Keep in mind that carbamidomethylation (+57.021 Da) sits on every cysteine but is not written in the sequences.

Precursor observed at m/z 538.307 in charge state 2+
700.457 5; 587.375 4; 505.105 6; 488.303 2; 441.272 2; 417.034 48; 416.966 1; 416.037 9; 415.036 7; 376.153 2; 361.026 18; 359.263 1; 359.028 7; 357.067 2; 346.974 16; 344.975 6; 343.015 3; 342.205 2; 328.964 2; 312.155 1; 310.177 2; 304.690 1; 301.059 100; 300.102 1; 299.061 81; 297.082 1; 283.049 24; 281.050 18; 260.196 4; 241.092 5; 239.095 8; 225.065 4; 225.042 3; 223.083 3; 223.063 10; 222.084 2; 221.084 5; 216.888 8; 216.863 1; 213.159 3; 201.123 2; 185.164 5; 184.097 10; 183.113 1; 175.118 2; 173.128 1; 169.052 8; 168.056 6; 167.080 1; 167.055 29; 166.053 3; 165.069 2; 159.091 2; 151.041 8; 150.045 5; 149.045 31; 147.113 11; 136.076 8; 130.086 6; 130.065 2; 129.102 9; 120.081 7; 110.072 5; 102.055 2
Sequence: M[Oxidation]K[Succinyl]LVEVIK
Match confidence: low, 40%
Precursor neutral mass: 1074.599 Da
Peak identities: y1 = 147.113; y1-H2O = 129.102; y1-NH3 = 130.086; y6 = 700.457; y2 = 260.196; y5 = 587.375; y4 = 488.303; immonium E = 102.055; b2 = 376.153; y3 = 359.263; b2-CH4SO = 312.155

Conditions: The sample was taken from Mus musculus. Brain tissue lysed in urea buffer with nicotinamide and trichostatin A, trypsin-digested, succinyllysine peptides enriched with antibody beads, C18 ZipTip desalting; EASY-nLC 1200 reverse-phase gradient, Q Exactive HF(-X) data-dependent HCD, label-free quantification. Sample details: strain: C57BL/6; material: brain tissue; treatment: sham (saline injection); time: 3 days after surgery; extract: succinyllysine-enriched peptides. Proteins were proteolysed with trypsin. Recorded with HCD fragmentation (instrument: Q Exactive HF).